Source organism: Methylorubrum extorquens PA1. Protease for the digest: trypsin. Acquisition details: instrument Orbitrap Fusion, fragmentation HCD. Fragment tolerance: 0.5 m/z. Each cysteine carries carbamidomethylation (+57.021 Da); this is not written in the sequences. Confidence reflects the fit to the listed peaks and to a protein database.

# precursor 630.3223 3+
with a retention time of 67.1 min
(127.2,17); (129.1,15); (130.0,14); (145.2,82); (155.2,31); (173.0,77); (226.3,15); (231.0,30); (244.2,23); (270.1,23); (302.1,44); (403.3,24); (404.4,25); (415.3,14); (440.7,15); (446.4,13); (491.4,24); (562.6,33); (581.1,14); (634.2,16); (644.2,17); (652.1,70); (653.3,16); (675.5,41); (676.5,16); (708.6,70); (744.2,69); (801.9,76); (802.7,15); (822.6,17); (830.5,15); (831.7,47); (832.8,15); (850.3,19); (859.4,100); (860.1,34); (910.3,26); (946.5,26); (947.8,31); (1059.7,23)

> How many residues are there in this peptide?
18 residues long.

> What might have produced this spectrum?
ATDDAINEIDGVLASKEK
Estimated probability: 0.99

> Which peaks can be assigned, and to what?
404.4  y3
491.4  y4
562.6  y5
675.5  y6
831.7  y8
946.5  y9
1059.7  y10
652.1  y12^2
708.6  y13^2
744.2  y14^2
801.9  y15^2
859.4  y16^2
403.3  b4
830.5  b8
129.1  y1-18
850.3  y16-18^2
155.2  b2-18
145.2  a2
676.5  y6+i
832.8  y8+i